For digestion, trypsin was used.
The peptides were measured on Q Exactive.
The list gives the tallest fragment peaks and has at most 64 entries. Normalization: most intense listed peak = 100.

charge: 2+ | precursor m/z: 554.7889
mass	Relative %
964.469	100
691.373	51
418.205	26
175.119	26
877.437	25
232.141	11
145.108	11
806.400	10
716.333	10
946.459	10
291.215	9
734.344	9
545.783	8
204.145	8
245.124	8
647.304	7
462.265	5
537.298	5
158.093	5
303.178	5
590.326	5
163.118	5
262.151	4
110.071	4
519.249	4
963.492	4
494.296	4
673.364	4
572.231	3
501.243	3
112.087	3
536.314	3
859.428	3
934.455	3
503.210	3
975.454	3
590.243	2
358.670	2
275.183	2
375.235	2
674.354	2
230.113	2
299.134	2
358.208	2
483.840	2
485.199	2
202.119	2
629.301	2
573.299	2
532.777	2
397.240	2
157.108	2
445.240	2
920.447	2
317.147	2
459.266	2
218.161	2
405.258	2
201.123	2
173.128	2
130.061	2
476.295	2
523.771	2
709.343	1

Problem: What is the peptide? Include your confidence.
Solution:
1. [iTRAQ4plex]-SADTQSISR (confidence 0.99)

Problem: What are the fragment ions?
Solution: 112.087 imm(R-NH3), 145.108 tag ion, 157.108 y1-H2O, 158.093 y1-NH3, 173.128 internal SI-CO, 175.119 y1, 201.123 internal SI, 202.119 internal TQ-CO, 204.145 a1, 230.113 internal TQ, 232.141 b1, 245.124 y2-NH3, 262.151 y2, 275.183 a2, 299.134 internal TQS-H2O, 303.178 b2, 317.147 internal TQS, 358.208 y3-NH3, 375.235 y3, 418.205 b3, 445.240 y4-NH3, 462.265 y4, 501.243 b4-H2O, 519.249 b4, 545.783 precursor-H2O^2, 573.299 y5-NH3, 590.326 y5, 629.301 b5-H2O, 673.364 y6-H2O, 691.373 y6, 716.333 b6-H2O, 734.344 b6, 806.400 y7, 859.428 y8-H2O, 877.437 y8, 934.455 b8

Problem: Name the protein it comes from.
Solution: Glycerol-3-phosphate dehydrogenase, mitochondrial (Gpd2, Q64521), residues 410 to 418.

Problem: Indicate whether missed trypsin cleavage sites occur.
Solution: Zero.